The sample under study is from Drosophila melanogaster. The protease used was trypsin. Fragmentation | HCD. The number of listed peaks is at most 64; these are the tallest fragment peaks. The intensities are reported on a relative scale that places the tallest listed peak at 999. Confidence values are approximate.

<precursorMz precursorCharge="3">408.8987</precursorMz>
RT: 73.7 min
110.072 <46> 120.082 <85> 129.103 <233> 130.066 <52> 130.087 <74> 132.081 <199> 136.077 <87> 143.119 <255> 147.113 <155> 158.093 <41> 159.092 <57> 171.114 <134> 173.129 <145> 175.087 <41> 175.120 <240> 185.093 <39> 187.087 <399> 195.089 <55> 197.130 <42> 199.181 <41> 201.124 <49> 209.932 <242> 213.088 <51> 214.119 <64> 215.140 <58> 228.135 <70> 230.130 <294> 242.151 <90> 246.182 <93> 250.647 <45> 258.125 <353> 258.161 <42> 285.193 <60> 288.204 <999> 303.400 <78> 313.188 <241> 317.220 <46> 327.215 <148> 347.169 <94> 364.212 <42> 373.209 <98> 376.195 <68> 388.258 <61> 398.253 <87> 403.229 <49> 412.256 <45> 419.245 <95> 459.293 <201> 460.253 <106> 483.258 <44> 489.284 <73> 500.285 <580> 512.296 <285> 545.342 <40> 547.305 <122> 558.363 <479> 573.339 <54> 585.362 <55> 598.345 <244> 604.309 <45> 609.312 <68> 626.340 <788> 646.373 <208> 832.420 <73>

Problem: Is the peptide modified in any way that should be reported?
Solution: Modifications to report: none.

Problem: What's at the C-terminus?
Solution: The residue is arginine (R).

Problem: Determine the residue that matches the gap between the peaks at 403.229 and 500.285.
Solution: The residue matching the gap of 97.056 is proline (P), residue mass 97.053.

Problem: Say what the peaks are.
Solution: y1+ at 175.120; y2+ at 288.204; y3+ at 403.229; y4+ at 500.285; y4++ at 250.647; b3+ at 327.215; b4+ at 398.253; b5+ at 512.296; b6+ at 626.340; y1-NH3+ at 158.093; y4-NH3+ at 483.258; b6-NH3+ at 609.312; a6+ at 598.345; int GIA at 242.151

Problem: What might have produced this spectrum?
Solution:
1) RGIANNVPDLR - 99%
Further peaks fit a co-eluting peptide: AWVAAAVK [z=2] - y1+ at 147.113; y2+ at 246.182; b2+ at 258.125; y3+ at 317.220; y4+ at 388.258; y5+ at 459.293; y6+ at 558.363